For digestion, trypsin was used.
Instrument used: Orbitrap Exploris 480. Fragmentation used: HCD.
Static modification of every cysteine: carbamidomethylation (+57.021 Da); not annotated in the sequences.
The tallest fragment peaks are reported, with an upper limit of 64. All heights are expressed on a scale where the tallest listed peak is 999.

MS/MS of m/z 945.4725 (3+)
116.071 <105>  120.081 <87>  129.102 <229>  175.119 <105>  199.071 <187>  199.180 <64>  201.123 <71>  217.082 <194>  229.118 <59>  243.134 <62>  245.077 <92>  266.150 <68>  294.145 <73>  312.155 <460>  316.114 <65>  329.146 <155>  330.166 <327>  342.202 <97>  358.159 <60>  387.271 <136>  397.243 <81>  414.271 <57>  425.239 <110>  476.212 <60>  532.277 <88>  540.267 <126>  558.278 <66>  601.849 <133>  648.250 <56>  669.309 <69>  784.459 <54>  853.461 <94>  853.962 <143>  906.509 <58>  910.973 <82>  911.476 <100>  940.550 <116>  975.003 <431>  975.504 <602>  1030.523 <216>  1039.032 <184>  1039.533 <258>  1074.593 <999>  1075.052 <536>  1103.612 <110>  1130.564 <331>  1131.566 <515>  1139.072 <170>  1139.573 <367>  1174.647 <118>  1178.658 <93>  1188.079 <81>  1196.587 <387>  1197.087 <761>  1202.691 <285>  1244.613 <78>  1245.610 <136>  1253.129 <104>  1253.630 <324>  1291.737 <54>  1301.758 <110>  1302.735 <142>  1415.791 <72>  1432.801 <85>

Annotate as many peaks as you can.
175.119 y1 +R; 387.271 y3 +IV; 906.509 y8; 1074.593 y10 +PA; 1202.691 y11 +K; 601.849 y11(2+); 1301.758 y12 +V; 1432.801 y13 +M; 853.461 y15(2+) +CL; 910.973 y16(2+) +D; 975.003 y18(2+) +GA; 1039.032 y19(2+) +Q; 1139.072 y21(2+) +EA; 1196.587 y22(2+) +D; 1253.129 y23(2+) +L; 217.082 b2 +ES; 330.166 b3 +L; 558.278 b5 +LD; 1030.523 y19-17(2+); 1130.564 y21-17(2+); 1188.079 y22-17(2+); 1244.613 y23-17(2+); 199.071 b2-18; 312.155 b3-18; 540.267 b5-18; 669.309 b6-18; 201.123 int. SL; 229.118 int. LD; 245.077 int. DE; 316.114 int. DEA; 329.146 int. EAQ; 342.202 int. LLD; 358.159 int. LDE; 853.962 y15(2+) iso1; 911.476 y16(2+) iso1; 975.504 y18(2+) iso1; 1039.533 y19(2+) iso1; 1139.573 y21(2+) iso1; 1197.087 y22(2+) iso1

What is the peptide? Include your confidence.
ESLLDEAQGADCLMVKPAGAYLDIVR
Probability correct: 99%

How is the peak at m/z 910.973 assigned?
The signal at m/z 910.973 corresponds to y16(2+), namely the last 16 residues (DCLMVKPAGAYLDIVR), charge 2+.